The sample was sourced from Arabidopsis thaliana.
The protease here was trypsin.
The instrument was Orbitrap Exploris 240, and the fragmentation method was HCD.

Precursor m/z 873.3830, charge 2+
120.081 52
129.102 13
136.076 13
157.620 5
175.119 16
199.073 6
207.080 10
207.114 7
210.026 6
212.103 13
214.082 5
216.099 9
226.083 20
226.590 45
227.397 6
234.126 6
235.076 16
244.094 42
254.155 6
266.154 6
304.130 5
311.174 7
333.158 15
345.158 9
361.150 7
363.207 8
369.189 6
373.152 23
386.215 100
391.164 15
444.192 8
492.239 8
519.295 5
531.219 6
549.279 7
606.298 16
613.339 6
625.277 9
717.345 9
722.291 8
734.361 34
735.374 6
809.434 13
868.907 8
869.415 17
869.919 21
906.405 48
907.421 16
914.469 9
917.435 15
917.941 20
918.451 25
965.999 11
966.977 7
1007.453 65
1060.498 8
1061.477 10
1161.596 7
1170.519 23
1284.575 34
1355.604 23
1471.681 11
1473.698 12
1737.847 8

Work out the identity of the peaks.
175.119 y1 | 386.215 y4 | 549.279 y5 | 606.298 y6 | 734.361 y7 | 906.405 y9 | 1007.453 y10 | 1170.519 y11 | 1284.575 y12 | 1355.604 y13 | 244.094 b2 | 391.164 b3 | 369.189 y4-NH3 | 717.345 y7-NH3 | 226.083 b2-H2O | 373.152 b3-H2O | 444.192 b4-H2O | 722.291 b6-NH3 | 216.099 a2 | 212.103 internal PGG | 333.158 internal NFA | 120.081 immonium F | 136.076 immonium Y

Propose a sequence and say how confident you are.
ENFANYTGDQGYPGGR
Probability correct: 99%

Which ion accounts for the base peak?
The peak at m/z 386.215 comes from y4, that is, the last 4 residues (PGGR), charge 1+.

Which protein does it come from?
Chlorophyll a-b binding protein, chloroplastic (AN1_LOCUS1714, A0A654EA44), residues 183 to 198; it is shared, with other genes numbering 3.

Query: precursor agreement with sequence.
Error in ppm: +4.2 (calculated m/z 873.3793).